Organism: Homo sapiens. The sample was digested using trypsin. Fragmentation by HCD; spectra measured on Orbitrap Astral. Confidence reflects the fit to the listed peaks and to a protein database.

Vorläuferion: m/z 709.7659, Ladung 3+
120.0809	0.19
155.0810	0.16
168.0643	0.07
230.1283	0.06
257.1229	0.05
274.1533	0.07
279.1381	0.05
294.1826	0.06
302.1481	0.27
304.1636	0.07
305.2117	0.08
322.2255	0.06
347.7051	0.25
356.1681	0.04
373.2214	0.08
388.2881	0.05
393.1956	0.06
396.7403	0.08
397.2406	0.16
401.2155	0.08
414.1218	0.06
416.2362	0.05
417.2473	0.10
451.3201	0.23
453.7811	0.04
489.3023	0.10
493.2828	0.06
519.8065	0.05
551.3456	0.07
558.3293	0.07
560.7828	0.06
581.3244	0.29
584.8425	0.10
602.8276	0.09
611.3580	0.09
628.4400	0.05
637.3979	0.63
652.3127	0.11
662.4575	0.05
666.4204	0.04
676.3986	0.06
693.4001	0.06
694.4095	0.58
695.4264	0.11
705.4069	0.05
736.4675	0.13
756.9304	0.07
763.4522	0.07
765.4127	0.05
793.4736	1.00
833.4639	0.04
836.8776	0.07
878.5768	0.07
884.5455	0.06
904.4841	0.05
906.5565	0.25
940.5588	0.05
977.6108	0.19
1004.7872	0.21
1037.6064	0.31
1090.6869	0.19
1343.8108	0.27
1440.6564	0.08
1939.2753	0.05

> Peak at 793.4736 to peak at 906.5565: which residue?
Subtraction gives 113.0829, which matches the residue mass of leucine or isoleucine (L/I) (113.0841).

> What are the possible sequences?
{"[+304.2071]-EFLVLALPGFVWK[+304.2071]": 0.99}

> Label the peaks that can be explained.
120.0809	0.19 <imm(F)>
155.0810	0.16 <internal PG>
168.0643	0.07 <none>
230.1283	0.06 <none>
257.1229	0.05 <none>
274.1533	0.07 <none>
279.1381	0.05 <none>
294.1826	0.06 <none>
302.1481	0.27 <internal PGF>
304.1636	0.07 <internal GFV>
305.2117	0.08 <intact tag>
322.2255	0.06 <none>
347.7051	0.25 <none>
356.1681	0.04 <none>
373.2214	0.08 <none>
388.2881	0.05 <none>
393.1956	0.06 <none>
396.7403	0.08 <none>
397.2406	0.16 <none>
401.2155	0.08 <internal PGFV>
414.1218	0.06 <none>
416.2362	0.05 <none>
417.2473	0.10 <none>
451.3201	0.23 <y1>
453.7811	0.04 <none>
489.3023	0.10 <none>
493.2828	0.06 <none>
519.8065	0.05 <none>
551.3456	0.07 <none>
558.3293	0.07 <none>
560.7828	0.06 <none>
581.3244	0.29 <b2>
584.8425	0.10 <none>
602.8276	0.09 <none>
611.3580	0.09 <none>
628.4400	0.05 <none>
637.3979	0.63 <y2>
652.3127	0.11 <none>
662.4575	0.05 <none>
666.4204	0.04 <a3>
676.3986	0.06 <b3-H2O>
693.4001	0.06 <none>
694.4095	0.58 <b3>
695.4264	0.11 <none>
705.4069	0.05 <none>
736.4675	0.13 <y3>
756.9304	0.07 <none>
763.4522	0.07 <none>
765.4127	0.05 <none>
793.4736	1.00 <b4>
833.4639	0.04 <none>
836.8776	0.07 <none>
878.5768	0.07 <none>
884.5455	0.06 <none>
904.4841	0.05 <none>
906.5565	0.25 <b5>
940.5588	0.05 <y5>
977.6108	0.19 <b6>
1004.7872	0.21 <none>
1037.6064	0.31 <y6>
1090.6869	0.19 <b7>
1343.8108	0.27 <none>
1440.6564	0.08 <none>
1939.2753	0.05 <none>

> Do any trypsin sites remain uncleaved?
Count: 0.

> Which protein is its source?
E3 ubiquitin-protein ligase HECTD3 (HECTD3, Q5T447), residues 613 to 625.